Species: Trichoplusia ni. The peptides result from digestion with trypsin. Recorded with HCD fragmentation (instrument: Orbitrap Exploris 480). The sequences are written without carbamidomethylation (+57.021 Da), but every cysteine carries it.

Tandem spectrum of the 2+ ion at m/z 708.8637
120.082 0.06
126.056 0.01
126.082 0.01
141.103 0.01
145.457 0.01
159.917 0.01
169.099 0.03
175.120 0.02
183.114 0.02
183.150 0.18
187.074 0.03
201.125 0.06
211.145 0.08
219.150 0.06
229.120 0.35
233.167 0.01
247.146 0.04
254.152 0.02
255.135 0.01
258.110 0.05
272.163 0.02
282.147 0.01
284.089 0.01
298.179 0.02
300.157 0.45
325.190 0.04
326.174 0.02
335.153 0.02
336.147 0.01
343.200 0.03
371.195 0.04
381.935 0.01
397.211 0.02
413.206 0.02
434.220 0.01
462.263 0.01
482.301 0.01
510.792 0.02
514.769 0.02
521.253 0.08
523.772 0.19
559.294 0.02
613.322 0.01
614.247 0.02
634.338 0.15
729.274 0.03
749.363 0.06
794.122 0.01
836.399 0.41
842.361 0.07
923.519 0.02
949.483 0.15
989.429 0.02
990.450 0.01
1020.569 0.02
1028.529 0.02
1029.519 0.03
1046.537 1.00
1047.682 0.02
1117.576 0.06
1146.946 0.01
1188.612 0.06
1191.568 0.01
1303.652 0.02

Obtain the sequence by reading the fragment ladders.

The precursor at m/z 708.8637 with charge 2+ has a neutral mass of 1415.713 Da.

y-ion series, C-terminus onward, starting at 19.018 (water plus a proton):
y1 175.120: +156.102 = R
y2 335.153: +160.033 = C(+57.02)
y3 434.220: +99.067 = V
y4 521.253: +87.033 = S
y5 634.338: +113.085 = L/I
y6 749.363: +115.025 = D
y7 836.399: +87.036 = S
y8 949.483: +113.084 = L/I
y9 1046.537: +97.054 = P
y10 1117.576: +71.039 = A
y11 1188.612: +71.036 = A
The gap from the last y ion to the whole peptide (MH+) is 228.11, which corresponds to perhaps D + L/I, or E + V, or M + P (order unknown)

b series, N-terminal residue first, counted from a proton (1.007):
b2 229.120: +228.113 = perhaps D + L/I, or E + V, or M + P (order unknown)
b3 300.157: +71.037 = A
b4 371.195: +71.038 = A

These steps get as far as {228.113}AAPLSDLSVCR, leaving the gaps open. Mass does not tell L from I, so L stands for either.

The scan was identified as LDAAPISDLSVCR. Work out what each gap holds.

228.113: LD, 228.111 by calculation
Peptide mass: 1415.708 Da (calculated).

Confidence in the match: 0.99
Assignments:
mz,ion
175.120,y1+
335.153,y2+
434.220,y3+
521.253,y4+
634.338,y5+
749.363,y6+
836.399,y7+
949.483,y8+
1046.537,y9+
523.772,y9++
1117.576,y10+
559.294,y10++
1188.612,y11+
229.120,b2+
300.157,b3+
371.195,b4+
1028.529,y9-H2O+
1029.519,y9-NH3+
514.769,y9-H2O++
282.147,b3-H2O+
201.125,a2+
272.163,a3+
343.200,a4+
141.103,int. AP-CO
169.099,int. AP
183.150,int. PI-CO
187.074,int. DA
211.145,int. PI
258.110,int. DAA
298.179,int. PIS
413.206,int. PISD
613.322,int. PISDLS